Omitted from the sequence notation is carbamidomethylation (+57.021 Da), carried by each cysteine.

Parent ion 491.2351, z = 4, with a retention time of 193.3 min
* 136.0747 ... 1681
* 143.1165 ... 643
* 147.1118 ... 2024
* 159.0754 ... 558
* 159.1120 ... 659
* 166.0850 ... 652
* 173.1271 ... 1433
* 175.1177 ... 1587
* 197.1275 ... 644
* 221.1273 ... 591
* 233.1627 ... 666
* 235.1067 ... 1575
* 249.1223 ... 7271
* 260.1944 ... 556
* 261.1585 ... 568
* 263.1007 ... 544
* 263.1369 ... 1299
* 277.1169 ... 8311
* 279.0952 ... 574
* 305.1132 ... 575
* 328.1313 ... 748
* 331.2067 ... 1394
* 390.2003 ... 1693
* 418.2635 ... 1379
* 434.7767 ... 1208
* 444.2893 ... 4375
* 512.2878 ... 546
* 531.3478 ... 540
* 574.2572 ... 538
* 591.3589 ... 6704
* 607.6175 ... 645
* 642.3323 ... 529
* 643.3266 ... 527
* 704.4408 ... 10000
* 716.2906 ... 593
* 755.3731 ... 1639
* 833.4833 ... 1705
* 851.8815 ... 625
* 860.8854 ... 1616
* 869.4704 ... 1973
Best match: AAVSADSSGSFIGGGELASLK plus a potassium ion in place of a proton (+37.956 Da), site not determined (possible, 40%); or another sequence or form (possible, 60%)
Observed mass: 1960.911 Da
What each peak is:
147.1118	y1
755.3731	y7
860.8854	y18++
418.2635	y4
851.8815	y18-H2O++
260.1944	y2
531.3478	y5

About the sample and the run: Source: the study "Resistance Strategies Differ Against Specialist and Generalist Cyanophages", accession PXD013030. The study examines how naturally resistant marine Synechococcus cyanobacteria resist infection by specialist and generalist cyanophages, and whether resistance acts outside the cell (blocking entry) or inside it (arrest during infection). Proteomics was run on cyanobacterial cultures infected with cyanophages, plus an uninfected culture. Sample details: organism: Synechococcus; treatment: cyanophage infection. Protease: trypsin. The spectra come from Q Exactive, and fragmentation was by HCD.